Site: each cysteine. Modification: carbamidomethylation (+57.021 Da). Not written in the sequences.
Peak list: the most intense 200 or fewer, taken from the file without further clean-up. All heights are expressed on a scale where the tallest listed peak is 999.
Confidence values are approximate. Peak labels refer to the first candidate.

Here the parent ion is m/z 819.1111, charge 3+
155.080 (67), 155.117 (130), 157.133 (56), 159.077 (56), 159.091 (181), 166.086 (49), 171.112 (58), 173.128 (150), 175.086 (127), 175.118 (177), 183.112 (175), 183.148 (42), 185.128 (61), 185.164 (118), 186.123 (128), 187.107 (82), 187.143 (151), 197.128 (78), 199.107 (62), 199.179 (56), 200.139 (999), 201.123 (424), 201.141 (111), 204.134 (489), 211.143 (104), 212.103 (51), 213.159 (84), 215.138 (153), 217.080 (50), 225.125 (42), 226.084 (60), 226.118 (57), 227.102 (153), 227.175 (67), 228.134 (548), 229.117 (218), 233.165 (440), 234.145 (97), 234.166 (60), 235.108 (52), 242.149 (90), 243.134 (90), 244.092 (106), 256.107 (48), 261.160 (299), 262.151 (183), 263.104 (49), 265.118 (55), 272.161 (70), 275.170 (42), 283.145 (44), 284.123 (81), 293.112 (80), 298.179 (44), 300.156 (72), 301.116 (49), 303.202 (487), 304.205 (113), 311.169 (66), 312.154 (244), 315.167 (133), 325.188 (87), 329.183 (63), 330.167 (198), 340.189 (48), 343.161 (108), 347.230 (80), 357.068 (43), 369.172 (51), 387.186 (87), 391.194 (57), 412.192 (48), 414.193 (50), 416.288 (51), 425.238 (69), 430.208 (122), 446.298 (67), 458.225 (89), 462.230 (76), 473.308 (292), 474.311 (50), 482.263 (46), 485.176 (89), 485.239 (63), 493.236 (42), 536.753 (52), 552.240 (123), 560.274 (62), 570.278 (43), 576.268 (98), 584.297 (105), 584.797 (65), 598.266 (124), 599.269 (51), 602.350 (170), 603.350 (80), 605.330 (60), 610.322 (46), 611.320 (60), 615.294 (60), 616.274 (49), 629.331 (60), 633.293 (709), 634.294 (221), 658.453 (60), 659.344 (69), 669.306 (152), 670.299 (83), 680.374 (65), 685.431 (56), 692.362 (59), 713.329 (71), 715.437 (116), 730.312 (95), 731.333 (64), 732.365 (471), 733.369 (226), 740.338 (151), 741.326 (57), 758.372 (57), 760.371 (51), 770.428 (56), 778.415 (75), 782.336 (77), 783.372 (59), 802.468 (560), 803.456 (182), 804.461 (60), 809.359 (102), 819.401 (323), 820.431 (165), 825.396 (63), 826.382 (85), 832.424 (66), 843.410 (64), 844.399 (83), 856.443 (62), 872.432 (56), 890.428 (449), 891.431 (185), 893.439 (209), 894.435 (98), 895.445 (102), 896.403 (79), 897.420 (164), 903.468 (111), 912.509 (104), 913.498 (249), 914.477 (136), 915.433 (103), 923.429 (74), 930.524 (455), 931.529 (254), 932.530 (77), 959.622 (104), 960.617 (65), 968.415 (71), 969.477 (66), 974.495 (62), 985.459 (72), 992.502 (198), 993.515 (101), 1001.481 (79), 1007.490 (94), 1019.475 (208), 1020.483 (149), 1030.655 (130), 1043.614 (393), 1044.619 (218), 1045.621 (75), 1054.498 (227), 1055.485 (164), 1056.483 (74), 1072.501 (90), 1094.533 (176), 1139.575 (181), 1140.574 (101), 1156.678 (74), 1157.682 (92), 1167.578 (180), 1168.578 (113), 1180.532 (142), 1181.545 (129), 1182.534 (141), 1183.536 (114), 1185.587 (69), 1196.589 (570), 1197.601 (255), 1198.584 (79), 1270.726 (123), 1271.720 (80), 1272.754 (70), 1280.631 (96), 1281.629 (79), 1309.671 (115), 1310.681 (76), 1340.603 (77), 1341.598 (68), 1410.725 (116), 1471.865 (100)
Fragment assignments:
y2 204.134
y3 303.202
y4 416.288
y5 473.308
y6 602.350
y7 715.437
y8 802.468
y9 930.524
y10 1043.614
y11 1156.678
y12 1270.726
b2 228.134
b3 430.208
b5 615.294
b6 730.312
b7 843.410
b9 985.459
b10 1072.501
b11 1185.587
y2-18 186.123
y2-17 187.107
y9-18 912.509
y9-17 913.498
b3-18 412.192
b5-17 598.266
b7-18 825.396
b7-17 826.382
b8-17 897.420
b10-18 1054.498
b10-17 1055.485
b11-18 1167.578
a2 200.139
ASL internal 272.161
DLA internal 300.156
AND internal 301.116
LQS-18 internal 311.169
SLE-18 internal 312.154
SLN internal 315.167
LQS internal 329.183
SLE internal 330.167
NDL internal 343.161
SLEG internal 387.186
QSLE internal 458.225
immonium W 159.091
a2 13C 201.141
y3 13C 304.205
y5 13C 474.311
b5-17 13C 599.269
y6 13C 603.350
y9 13C 931.529
y9 13C2 932.530
y10 13C 1044.619
y10 13C2 1045.621
b10-17 13C 1056.483
y11 13C 1157.682
b11-18 13C 1168.578
y12 13C 1271.720
Putative peptide: NIW(+15.99)ANDLAASLNLLQSLEGIVGK, 90%
Modified residues: oxidation on W3
Formula: C109H179N29O35
Calculated monoisotopic mass: 2454.3118 Da
Precursor error: -0.1 ppm
Intensity explained: 37%
Stretches of unproven order: N1-I2, A4-N5, G22-K23

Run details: Species: Nicotiana benthamiana. Conditions of this sample: material: leaf; treatment: biotin labelling; time: 2 h; extract: streptavidin enrichment of biotinylated proteins. Proteins were digested with trypsin. How were the spectra acquired? On Q Exactive, using HCD.